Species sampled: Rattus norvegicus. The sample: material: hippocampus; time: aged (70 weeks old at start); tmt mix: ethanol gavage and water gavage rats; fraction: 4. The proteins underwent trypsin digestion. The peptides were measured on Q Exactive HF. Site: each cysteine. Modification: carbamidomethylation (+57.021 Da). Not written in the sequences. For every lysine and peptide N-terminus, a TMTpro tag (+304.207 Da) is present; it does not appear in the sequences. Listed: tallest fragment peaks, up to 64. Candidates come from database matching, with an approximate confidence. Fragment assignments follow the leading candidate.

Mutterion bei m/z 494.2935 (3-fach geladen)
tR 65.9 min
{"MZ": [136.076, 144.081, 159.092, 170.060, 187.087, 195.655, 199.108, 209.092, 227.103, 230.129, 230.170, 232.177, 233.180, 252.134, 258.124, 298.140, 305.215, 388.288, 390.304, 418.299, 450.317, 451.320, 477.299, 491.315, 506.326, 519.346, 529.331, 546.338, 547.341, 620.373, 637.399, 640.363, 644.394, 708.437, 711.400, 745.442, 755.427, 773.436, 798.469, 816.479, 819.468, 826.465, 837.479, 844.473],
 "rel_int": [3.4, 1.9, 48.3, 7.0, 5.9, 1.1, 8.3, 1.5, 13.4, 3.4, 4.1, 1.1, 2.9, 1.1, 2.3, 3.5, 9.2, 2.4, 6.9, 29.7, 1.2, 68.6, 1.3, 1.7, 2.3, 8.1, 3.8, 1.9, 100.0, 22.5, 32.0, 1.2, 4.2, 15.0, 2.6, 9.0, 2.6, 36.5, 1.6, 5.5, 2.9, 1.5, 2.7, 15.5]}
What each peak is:
451.320	y1 +K
637.399	y2 +W
708.437	y3 +A
837.479	y4 +E
418.299	b1 +L
547.341	b2 +E
644.394	b3 +P
773.436	b4 +E
844.473	b5 +A
620.373	y2-NH3
819.468	y4-H2O
529.331	b2-H2O
755.427	b4-H2O
826.465	b5-H2O
390.304	a1
519.346	a2
745.442	a4
816.479	a5
199.108	int EP-CO
209.092	int EP-H2O
227.103	int EP
230.129	int AW-CO
258.124	int AW
298.140	int PEA
159.092	imm(W)
305.215	tag ion
Shortlist:
1. LEPEAWK - 0.99
Modifications: only the fixed ones
Mass error: +0.3 ppm
Matched intensity: 91%
Bonds covered: 6 of 6
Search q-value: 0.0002
Taxon: Rattus norvegicus